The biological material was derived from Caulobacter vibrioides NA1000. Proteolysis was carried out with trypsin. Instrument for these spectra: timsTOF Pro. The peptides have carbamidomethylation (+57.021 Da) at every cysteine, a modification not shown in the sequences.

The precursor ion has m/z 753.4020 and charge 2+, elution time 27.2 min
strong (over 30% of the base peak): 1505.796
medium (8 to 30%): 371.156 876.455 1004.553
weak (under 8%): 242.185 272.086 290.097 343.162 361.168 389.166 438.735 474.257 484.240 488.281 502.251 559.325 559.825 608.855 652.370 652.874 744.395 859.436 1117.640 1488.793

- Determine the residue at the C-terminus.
  Arginine, symbol R.

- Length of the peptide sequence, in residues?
  The peptide is 13 residues long.

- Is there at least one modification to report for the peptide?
  No, nothing to report.

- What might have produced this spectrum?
  SDSVIKPQYAIER
Confidence: 99%

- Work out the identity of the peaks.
  internal IK = 242.185, b3-H2O+ = 272.086, b3+ = 290.097, b4-H2O+ = 371.156, b4+ = 389.166, y7++ = 438.735, a5+ = 474.257, b5-H2O+ = 484.240, y4+ = 488.281, b5+ = 502.251, y9++ = 559.325, y9++ 13C = 559.825, y10++ = 608.855, y11++ = 652.370, y11++ 13C = 652.874, p-H2O++ = 744.395, y7-NH3+ = 859.436, y7+ = 876.455, y8+ = 1004.553, y9+ = 1117.640, p+ = 1505.796

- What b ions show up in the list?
  b3, b4 and b5.

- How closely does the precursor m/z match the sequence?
  The error is +0.6 ppm relative to the theoretical m/z of 753.4016.